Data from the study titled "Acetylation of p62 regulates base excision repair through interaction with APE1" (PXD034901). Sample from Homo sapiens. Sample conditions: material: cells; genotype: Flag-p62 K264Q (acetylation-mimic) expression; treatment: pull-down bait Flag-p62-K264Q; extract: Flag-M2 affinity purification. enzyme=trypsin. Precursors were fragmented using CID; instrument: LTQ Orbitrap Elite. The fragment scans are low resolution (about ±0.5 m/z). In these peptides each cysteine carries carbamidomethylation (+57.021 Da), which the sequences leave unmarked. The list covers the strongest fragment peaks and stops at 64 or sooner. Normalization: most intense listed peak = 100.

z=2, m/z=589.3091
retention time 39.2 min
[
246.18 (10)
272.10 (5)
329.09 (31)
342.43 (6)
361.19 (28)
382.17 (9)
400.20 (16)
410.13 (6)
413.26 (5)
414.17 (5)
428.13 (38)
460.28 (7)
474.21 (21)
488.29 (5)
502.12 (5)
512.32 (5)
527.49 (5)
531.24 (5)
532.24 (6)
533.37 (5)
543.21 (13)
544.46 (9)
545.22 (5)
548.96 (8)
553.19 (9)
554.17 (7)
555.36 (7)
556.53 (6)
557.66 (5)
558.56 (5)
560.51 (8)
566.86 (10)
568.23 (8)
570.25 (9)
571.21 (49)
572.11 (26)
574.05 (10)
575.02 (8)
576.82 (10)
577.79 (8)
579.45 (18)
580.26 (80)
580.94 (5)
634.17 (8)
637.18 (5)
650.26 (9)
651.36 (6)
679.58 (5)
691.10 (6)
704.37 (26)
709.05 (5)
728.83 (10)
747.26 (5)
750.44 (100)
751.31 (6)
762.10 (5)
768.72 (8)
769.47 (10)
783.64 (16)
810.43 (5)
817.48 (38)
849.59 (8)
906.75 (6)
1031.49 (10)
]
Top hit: [Formyl]-ENGVYLIDVK
Chance of being right: 90%
Alternatives: n/a
Modified residues: formylation on the N-terminus; Chemical formula: C53H84N12O18; Monoisotopic mass: 1176.6027 Da; Error: +0.8 ppm; Intensity explained: 51%; Bond coverage: 7 of 9; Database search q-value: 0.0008; Protein match: Filamin-A (FLNA, P21333); Species: Homo sapiens; Precursor neutral mass: 1176.604 Da; Stretches of unproven order: E1-N2, Y5-L6
Peaks accounted for:
- y2 +VK, 246.18
- y3 +D, 361.19
- y4 +I, 474.21
- y6 +YL, 750.44
- y7 +V, 849.59
- b2 +[Formyl]-EN, 272.10
- b3 +G, 329.09
- b4 +V, 428.13
- b6 +YL, 704.37
- b7 +I, 817.48
- b9 +DV, 1031.49
- y5-NH3, 570.25
- b4-H2O, 410.13
- a4, 400.20
- precursor-H2O²⁺, 580.26
- y6+i, 751.31